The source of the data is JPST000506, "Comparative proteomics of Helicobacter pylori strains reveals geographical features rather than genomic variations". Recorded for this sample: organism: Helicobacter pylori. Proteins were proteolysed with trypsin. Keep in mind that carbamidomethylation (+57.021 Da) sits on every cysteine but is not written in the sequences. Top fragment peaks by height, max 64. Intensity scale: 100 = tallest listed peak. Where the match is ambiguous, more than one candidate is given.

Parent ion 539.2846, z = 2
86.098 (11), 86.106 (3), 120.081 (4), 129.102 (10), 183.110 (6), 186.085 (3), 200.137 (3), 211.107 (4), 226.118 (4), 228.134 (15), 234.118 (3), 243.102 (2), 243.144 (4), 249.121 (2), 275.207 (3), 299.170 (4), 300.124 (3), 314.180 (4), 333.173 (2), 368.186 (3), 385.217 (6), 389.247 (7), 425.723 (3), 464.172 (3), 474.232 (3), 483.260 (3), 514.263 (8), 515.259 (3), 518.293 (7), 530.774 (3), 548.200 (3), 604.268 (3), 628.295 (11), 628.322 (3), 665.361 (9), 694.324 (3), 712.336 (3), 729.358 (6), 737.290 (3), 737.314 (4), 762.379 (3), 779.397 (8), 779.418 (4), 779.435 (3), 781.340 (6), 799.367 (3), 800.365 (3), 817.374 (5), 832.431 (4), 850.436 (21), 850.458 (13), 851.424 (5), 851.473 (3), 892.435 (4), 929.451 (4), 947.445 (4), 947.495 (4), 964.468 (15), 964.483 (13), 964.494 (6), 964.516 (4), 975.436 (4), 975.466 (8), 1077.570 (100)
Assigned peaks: [(275.207, "y2"), (389.247, "y3"), (518.293, "y4"), (665.361, "y5"), (779.397, "y6"), (850.436, "y7"), (425.723, "y7++"), (964.483, "y8"), (228.134, "b2"), (299.170, "b3"), (129.102, "y1-H2O"), (762.379, "y6-NH3"), (832.431, "y7-H2O"), (947.445, "y8-NH3"), (474.232, "y8-NH3++"), (211.107, "b2-NH3"), (200.137, "a2"), (530.774, "p-NH3++"), (1077.570, "p"), (86.098, "immonium L/I"), (120.081, "immonium F")]
What it could be:
1. INANFENKK	99%
Modifications: none | Error: -6.3 ppm | Matched intensity: 55% | Cleavages seen: 7 of 8 | Precursor neutral mass: 1076.555 Da